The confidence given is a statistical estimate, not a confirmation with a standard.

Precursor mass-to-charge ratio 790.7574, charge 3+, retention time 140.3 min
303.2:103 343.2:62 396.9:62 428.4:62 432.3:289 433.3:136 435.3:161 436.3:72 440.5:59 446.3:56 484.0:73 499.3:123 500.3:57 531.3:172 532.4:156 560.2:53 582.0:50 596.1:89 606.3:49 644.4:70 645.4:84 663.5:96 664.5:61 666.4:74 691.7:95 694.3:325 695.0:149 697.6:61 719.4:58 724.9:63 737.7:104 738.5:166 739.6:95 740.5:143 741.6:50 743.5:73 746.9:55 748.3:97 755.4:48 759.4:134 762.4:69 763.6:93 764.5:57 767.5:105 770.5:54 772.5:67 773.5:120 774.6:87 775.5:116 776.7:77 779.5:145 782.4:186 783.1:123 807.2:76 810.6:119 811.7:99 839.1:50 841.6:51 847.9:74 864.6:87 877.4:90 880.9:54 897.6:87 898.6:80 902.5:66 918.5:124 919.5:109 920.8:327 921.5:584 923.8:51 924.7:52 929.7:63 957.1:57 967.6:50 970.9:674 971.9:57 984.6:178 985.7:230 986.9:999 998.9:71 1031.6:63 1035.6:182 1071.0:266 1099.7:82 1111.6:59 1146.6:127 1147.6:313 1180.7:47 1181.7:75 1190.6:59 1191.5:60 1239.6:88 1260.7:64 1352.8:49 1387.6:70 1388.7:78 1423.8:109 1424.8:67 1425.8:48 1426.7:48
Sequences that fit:
1. (+229.16)-VVAPTISSPVC(+57.02)QEQ(+0.98)LVEAGR (confidence 75%)
2. (+229.16)-VVAPTISSPVC(+57.02)Q(+0.98)EQLVEAGR (confidence 15%)
Protein: Talin-1 (TLN1, Q9Y490)
Organism: Homo sapiens
Assigned peaks (best match):
* 303.2 = y(3)+
* 428.4 = b(2)+
* 432.3 = y(4)+
* 499.3 = b(3)+
* 531.3 = y(5)+
* 596.1 = y(10)++
* 644.4 = y(6)+
* 645.4 = y(11)++
* 694.3 = y(12)++
* 697.6 = b(5)+
* 737.7 = y(13)++
* 755.4 = y(7)-H2O+
* 773.5 = y(7)+
* 810.6 = b(6)+
* 897.6 = b(7)+
* 902.5 = y(8)+
* 920.8 = b(15)++
* 984.6 = b(8)+
* 1180.7 = b(10)+
* 1190.6 = y(10)+

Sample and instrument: Biological source: Homo sapiens. Sample details: run type: fraction series; strain: Jurkat; material: cells; health: T-cell acute lymphoblastic leukemia cell line; time: 4 hours; tmt channels: vehicle (DMSO) x3, ALV1 1 µM, ALV2 1 µM; fraction: 24. Proteolysis was carried out with trypsin. Data were collected with CID fragmentation on Orbitrap Fusion Lumos. Fragment tolerance: 0.5 m/z.